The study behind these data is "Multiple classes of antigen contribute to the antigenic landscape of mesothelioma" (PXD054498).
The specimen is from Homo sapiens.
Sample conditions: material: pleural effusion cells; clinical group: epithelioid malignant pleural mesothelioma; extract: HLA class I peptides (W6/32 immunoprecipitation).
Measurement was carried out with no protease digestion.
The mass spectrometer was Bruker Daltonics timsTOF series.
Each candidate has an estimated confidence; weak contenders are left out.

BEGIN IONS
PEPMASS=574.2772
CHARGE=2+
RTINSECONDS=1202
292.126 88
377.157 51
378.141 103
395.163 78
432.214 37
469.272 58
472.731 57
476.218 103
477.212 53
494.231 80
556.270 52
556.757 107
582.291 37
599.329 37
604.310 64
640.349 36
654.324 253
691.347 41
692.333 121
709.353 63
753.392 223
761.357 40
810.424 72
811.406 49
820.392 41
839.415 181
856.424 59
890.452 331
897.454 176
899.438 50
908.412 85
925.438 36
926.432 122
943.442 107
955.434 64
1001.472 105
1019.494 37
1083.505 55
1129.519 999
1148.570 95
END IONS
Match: QEHVKSFSW (99%)
Molecular formula: C53H74N14O15
Calculated mass: 1146.5458 Da
Precursor error: -5.2 ppm
Intensity explained: 52%
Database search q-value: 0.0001
From protein: Sortilin-related receptor (SORL1, Q92673)
Species: Homo sapiens
Residues the ladder does not order: K5-S6
Ions assigned:
292.126 → y2
377.157 → b3-18
378.141 → b3-17
395.163 → b3
476.218 → b4-18
477.212 → b4-17
494.231 → b4
604.310 → b5-18
654.324 → y5
691.347 → b6-18
692.333 → b6-17
709.353 → b6
753.392 → y6
839.415 → b7-17
856.424 → b7
890.452 → y7
925.438 → b8-18
926.432 → b8-17
943.442 → b8
1001.472 → y8-18
1019.494 → y8